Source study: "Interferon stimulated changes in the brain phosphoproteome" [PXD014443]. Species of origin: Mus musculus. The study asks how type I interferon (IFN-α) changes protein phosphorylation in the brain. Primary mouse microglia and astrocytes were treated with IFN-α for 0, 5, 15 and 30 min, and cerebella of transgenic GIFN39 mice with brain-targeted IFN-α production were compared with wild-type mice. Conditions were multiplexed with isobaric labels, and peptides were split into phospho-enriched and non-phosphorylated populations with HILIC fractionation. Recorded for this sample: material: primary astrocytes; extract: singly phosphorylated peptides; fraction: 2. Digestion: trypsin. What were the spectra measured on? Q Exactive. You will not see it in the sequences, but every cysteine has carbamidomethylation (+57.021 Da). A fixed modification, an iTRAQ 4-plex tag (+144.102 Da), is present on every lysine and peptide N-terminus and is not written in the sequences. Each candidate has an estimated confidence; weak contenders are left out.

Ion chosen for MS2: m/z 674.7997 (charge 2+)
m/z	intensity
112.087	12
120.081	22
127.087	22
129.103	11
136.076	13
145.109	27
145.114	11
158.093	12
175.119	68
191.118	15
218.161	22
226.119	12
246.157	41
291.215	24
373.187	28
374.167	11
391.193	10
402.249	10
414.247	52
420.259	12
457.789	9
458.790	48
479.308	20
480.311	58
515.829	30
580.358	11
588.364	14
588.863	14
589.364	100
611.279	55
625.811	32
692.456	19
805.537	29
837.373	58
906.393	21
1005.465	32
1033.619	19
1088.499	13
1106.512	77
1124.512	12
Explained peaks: {"y1": 175.119, "y3": 391.193, "y5": 611.279, "y7": 837.373, "b1": 246.157, "y1-NH3": 158.093, "y3-H2O": 373.187, "y3-NH3": 374.167, "y8-H3PO4": 906.393, "y9-H3PO4": 1005.465, "b3-H3PO4": 414.247, "a1": 218.161, "parent-H3PO4++": 625.811, "immonium R-NH3": 112.087, "immonium Y": 136.076, "whole tag": 145.109}
Peptide: TVS(ph)PEGYSER - confident
PTMs: phosphorylation on S3 | Formula: C51[13C]3H86N14[15N]O23P | Theoretical neutral mass: 1347.5830 Da | Error: +1.4 ppm | Cleavages seen: 5 of 9 | Source protein: NK-tumor recognition protein (Nktr, P30415)